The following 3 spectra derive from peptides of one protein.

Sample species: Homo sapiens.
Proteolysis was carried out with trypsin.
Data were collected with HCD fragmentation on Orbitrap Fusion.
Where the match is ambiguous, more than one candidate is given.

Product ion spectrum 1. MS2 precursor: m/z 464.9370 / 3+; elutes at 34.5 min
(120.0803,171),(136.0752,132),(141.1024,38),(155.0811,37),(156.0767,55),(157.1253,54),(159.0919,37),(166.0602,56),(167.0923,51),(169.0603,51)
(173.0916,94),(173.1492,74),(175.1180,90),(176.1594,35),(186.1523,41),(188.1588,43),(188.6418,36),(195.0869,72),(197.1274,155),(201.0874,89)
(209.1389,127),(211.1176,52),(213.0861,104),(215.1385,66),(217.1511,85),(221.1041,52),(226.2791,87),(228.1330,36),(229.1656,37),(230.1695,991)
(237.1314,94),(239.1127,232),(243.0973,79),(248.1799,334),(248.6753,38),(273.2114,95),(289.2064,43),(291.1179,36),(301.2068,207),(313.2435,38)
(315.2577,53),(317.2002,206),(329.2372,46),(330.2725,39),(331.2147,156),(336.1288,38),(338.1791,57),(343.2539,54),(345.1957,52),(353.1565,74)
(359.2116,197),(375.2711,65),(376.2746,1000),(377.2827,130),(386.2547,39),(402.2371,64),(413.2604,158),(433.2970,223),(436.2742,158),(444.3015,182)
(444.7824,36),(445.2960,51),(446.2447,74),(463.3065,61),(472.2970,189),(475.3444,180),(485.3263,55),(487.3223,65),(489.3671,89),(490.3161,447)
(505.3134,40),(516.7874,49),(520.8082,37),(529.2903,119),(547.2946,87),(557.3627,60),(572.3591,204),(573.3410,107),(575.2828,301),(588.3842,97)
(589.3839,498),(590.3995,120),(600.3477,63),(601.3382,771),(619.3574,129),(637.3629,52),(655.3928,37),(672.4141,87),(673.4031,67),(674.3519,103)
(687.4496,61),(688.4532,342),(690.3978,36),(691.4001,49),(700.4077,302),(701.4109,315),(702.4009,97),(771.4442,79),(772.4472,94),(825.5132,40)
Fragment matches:
376.2746 y1
188.6418 y1^2
489.3671 y2
590.3995 y3
345.1957 b1
446.2447 b2
575.2828 b3
674.3519 b4
317.2002 a1
547.2946 a3
230.1695 tag ion
Candidate sequences: {"(+229.16)-DTEVETLK(+229.16)": "very strong"}

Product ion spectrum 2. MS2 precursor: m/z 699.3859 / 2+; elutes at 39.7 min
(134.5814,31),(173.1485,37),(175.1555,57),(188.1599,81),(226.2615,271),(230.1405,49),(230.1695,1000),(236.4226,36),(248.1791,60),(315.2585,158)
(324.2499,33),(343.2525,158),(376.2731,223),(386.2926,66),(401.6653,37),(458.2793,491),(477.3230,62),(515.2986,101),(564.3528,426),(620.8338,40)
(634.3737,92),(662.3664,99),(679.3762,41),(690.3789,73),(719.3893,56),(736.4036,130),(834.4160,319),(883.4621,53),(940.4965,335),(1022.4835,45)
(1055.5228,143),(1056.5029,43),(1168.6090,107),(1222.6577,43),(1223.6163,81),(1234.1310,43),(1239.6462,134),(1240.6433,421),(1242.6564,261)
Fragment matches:
376.2731 y1
477.3230 y2
564.3528 y3
679.3762 y4
736.4036 y5
883.4621 y6
940.4965 y7
1055.5228 y8
343.2525 b1
458.2793 b2
515.2986 b3
662.3664 b4
719.3893 b5
834.4160 b6
1022.4835 b8
315.2585 a1
634.3737 a4
690.3789 precursor-H2O^2
230.1695 tag ion
Candidate sequences: {"(+229.16)-LDGFGDSTK(+229.16)": "very strong"}

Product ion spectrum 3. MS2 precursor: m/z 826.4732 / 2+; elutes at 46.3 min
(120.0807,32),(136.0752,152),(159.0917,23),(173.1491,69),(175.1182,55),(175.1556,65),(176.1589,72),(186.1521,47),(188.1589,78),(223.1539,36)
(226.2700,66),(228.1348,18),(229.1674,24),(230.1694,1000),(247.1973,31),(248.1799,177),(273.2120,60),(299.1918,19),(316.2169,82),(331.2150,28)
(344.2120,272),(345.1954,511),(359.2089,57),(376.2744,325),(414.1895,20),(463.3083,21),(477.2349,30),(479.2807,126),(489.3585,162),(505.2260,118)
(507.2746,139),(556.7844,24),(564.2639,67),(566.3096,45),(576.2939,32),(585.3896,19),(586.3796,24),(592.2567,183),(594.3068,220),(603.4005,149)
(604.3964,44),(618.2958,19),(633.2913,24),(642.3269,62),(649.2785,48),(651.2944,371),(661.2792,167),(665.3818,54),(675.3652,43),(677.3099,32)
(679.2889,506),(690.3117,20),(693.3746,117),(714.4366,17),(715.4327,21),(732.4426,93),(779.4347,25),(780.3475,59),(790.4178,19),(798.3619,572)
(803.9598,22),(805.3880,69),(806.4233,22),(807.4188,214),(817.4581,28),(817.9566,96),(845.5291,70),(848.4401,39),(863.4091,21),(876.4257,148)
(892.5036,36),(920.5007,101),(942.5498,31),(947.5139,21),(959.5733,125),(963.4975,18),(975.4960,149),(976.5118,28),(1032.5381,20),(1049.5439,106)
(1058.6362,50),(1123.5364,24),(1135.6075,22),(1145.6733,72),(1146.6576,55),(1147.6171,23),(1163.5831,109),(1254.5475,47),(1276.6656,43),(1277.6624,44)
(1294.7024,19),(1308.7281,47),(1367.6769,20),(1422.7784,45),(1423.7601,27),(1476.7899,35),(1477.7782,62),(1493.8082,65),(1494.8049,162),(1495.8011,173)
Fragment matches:
376.2744 y1
489.3585 y2
603.4005 y3
732.4426 y4
845.5291 y5
959.5733 y6
1058.6362 y7
1145.6733 y8
1308.7281 y9
344.2120 b1
507.2746 b2
594.3068 b3
693.3746 b4
807.4188 b5
920.5007 b6
1049.5439 b7
1163.5831 b8
1276.6656 b9
585.3896 y3-H2O
586.3796 y3-NH3
714.4366 y4-H2O
942.5498 y6-NH3
576.2939 b3-H2O
675.3652 b4-H2O
316.2169 a1
479.2807 a2
566.3096 a3
665.3818 a4
892.5036 a6
817.9566 precursor-NH3^2
136.0752 imm Y
230.1694 tag ion
1277.6624 b9 isotope
Candidate sequences: {"(+229.16)-NYSVNLENLK(+229.16)": "very strong"}

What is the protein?
Protein zwilch homolog (ZWILCH, Q9H900).

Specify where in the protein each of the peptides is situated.
NYSVNLENLK (177-186), LDGFGDSTK (309-317), DTEVETLK (319-326).

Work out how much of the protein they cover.
5% coverage, from 27 of 591 residues.